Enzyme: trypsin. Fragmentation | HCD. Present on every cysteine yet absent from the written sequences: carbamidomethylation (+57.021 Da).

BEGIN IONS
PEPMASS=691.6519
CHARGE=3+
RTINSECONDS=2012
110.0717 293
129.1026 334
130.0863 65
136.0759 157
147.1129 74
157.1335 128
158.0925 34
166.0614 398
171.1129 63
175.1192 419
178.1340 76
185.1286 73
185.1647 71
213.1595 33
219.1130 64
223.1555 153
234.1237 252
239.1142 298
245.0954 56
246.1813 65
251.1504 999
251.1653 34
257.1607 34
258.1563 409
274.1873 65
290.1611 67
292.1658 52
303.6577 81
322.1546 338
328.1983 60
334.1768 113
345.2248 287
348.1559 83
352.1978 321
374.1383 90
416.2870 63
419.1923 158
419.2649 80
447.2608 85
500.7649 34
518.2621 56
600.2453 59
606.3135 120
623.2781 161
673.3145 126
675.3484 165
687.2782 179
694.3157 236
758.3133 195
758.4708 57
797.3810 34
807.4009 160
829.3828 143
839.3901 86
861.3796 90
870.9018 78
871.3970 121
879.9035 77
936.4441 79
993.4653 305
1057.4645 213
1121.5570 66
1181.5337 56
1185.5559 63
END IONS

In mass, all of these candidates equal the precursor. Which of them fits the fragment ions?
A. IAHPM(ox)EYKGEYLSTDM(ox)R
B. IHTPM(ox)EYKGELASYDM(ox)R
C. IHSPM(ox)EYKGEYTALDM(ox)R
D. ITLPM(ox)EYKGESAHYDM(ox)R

IHTPM(ox)EYKGELASYDM(ox)R, labeled B. Ion types: b and y; matched: 4 for A, 11 for B, 3 for C and 3 for D.

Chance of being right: 99%
Peak identities: 175.1192 = y1, 322.1546 = y2, 600.2453 = y4, 687.2782 = y5, 758.3133 = y6, 871.3970 = y7, 1057.4645 = y9, 1185.5559 = y10, 861.3796 = y14++, 251.1504 = b2, 352.1978 = b3, 158.0925 = y1-NH3, 258.1563 = y2-CH4SO, 623.2781 = y5-CH4SO, 694.3157 = y6-CH4SO, 807.4009 = y7-CH4SO, 936.4441 = y8-CH4SO, 993.4653 = y9-CH4SO, 1121.5570 = y10-CH4SO, 829.3828 = y14-CH4SO++, 223.1555 = a2, 374.1383 = internal PM(ox)E, 110.0717 = immonium H, 136.0759 = immonium Y